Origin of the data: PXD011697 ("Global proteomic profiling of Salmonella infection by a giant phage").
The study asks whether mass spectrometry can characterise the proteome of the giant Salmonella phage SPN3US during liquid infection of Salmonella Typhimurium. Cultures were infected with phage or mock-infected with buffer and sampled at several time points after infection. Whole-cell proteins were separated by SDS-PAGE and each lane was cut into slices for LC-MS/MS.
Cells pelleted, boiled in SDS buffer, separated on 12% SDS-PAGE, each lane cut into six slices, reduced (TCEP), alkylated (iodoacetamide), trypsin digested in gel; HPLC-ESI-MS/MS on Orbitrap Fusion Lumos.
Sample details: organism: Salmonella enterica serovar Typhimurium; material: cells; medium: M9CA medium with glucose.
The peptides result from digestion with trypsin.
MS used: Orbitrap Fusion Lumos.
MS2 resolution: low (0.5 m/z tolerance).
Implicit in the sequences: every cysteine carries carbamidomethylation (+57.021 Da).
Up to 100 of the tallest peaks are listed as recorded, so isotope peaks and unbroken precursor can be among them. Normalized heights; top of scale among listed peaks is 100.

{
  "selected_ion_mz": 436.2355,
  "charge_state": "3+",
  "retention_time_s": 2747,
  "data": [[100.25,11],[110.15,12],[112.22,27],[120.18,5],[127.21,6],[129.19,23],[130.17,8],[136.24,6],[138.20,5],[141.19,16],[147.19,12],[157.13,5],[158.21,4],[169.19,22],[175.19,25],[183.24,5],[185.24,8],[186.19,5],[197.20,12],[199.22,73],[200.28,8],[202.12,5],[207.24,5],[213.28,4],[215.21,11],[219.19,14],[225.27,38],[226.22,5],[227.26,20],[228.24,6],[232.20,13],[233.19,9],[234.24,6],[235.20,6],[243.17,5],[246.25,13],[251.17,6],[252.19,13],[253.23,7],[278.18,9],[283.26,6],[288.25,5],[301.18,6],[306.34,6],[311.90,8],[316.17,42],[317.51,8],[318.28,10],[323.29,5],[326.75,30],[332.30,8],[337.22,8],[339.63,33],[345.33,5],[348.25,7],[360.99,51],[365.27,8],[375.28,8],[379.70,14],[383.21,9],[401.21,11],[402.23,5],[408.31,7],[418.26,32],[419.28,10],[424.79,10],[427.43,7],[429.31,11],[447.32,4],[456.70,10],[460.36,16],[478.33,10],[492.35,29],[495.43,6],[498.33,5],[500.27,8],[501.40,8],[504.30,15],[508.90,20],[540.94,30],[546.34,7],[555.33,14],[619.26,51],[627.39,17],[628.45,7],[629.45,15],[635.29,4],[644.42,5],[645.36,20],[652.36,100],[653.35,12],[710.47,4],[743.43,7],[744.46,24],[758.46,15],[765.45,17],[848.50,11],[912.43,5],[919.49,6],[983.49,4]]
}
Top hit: LLPAM[Oxidation]LPHGEGR
Assignment confidence: near certain, 99%
PTMs: oxidation on M5
Elemental formula: C57H95N17O16S
Calculated mass: 1305.6863 Da
Bond coverage: 9 of 11
Observed mass: 1305.685 Da
Order not fixed by the main ion series: G9-E10
Fragment annotation: 175.19 is y1, 232.20 is y2, 418.26 is y4, 555.33 is y5, 278.18 is y5^2, 652.36 is y6, 326.75 is y6^2, 765.45 is y7, 383.21 is y7^2, 912.43 is y8, 456.70 is y8^2, 983.49 is y9, 492.35 is y9^2, 540.94 is y10^2, 360.99 is y10^3, 227.26 is b2, 157.13 is y1-H2O, 401.21 is y4-NH3, 635.29 is y6-NH3, 306.34 is b3-H2O, 199.22 is a2, 110.15 is Imm-H, 419.28 is y4+i, 653.35 is y6+i